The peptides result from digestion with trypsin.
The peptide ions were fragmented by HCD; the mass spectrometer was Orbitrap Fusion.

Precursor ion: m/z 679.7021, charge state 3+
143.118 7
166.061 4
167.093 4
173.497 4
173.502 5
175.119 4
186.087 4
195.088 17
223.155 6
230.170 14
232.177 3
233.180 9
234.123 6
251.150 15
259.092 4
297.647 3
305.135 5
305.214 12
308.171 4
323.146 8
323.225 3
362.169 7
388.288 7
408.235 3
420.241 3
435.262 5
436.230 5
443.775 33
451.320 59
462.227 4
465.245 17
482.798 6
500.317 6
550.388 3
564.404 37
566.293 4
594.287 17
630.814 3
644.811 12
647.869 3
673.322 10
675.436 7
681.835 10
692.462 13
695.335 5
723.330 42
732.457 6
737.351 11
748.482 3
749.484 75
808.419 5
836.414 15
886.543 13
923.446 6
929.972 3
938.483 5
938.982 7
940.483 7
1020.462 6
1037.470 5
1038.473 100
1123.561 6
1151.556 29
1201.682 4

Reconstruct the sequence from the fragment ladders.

The precursor at m/z 679.7021 with charge 3+ has a neutral mass of 2036.084 Da.

Series: y; read from: C-terminus; start: water plus a proton (19.018):
y1 451.320: +432.302 = K(+304.21)
y2 564.404: +113.084 = L/I
y3 692.462: +128.058 = Q
y4 749.484: +57.022 = G
y5 886.543: +137.059 = H
y? 1201.682: +315.139 = a gap that may be E + W (this step gives no order)
From the end of the y ladder to the whole peptide (MH+): 835.41 = a gap, left open

The b-ion series, read from the N-terminus, with a start of 1.007 (one proton):
b1 465.245: +464.238 = C(+57.02) with the terminal +304.21
b2 594.287: +129.042 = E
b3 723.330: +129.043 = E
b4 836.414: +113.084 = L/I
b5 923.446: +87.032 = S
b6 1038.473: +115.027 = D
b7 1151.556: +113.083 = L/I

The peptide that matches is (+304.21)-C(+57.02)EELSDLHGQLK(+304.21), with a calculated mass of 2036.086 Da. These steps cannot tell L from I.

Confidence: confident, 99%
What each peak is:
mz,ion
451.320,y1
564.404,y2
692.462,y3
749.484,y4
886.543,y5
443.775,y5++
500.317,y6++
1201.682,y8
465.245,b1
594.287,b2
723.330,b3
836.414,b4
923.446,b5
1038.473,b6
1151.556,b7
644.811,b8++
673.322,b9++
737.351,b10++
675.436,y3-NH3
732.457,y4-NH3
435.262,y5-NH3++
1020.462,b6-H2O
566.293,a2
695.335,a3
808.419,a4
1123.561,a7
167.093,int. HG-CO
186.087,int. GQ
195.088,int. HG
223.155,int. LH-CO
251.150,int. LH
259.092,int. EE
308.171,int. LHG
323.146,int. HGQ
436.230,int. LHGQ
305.214,whole tag